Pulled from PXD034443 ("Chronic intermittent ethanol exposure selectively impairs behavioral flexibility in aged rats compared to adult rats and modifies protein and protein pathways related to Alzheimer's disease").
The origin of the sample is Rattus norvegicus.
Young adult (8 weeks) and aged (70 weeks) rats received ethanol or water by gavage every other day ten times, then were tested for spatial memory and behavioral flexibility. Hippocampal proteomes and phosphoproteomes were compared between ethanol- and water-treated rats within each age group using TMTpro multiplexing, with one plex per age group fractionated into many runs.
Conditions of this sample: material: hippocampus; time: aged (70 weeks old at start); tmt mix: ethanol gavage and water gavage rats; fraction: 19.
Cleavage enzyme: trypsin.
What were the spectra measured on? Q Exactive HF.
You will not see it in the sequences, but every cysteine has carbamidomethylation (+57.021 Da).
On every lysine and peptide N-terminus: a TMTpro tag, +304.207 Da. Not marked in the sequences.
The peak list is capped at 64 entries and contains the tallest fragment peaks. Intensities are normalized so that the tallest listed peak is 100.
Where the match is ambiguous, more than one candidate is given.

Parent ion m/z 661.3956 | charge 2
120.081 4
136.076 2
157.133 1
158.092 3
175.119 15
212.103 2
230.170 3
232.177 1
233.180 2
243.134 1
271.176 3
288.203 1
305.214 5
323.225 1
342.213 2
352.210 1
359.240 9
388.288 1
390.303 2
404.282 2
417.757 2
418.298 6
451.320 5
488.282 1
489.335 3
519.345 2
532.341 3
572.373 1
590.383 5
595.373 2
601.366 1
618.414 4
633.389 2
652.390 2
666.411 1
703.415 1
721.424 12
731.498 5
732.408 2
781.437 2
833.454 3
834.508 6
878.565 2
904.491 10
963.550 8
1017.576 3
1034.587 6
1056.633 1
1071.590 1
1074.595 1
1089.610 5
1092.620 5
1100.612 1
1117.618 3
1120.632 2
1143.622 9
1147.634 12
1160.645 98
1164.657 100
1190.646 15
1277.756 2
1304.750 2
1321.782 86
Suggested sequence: LATMLEALR, 99%
Chemical formula: C52[13C]7H105N13[15N]2O16S | Theoretical neutral mass: 1320.7760 Da | Mass error: +0.5 ppm | Matched intensity: 38% | Bond coverage: 8 of 8 | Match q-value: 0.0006 | Order not fixed by the main ion series: none
Peak identities:
1321.782,precursor+
175.119,y1+
721.424,b4+
904.491,y8+
359.240,y3+
963.550,b6+
1034.587,b7+
418.298,b1+
834.508,b5+
590.383,b3+
305.214,intact tag
833.454,y7+
489.335,b2+
158.092,y1-NH3+
271.176,y2-NH3+
390.303,a1+
652.390,precursor-H2O++
732.408,y6+
342.213,y3-NH3+
488.282,y4+
601.366,y5+
288.203,y2+
572.373,b3-H2O+
703.415,b4-H2O+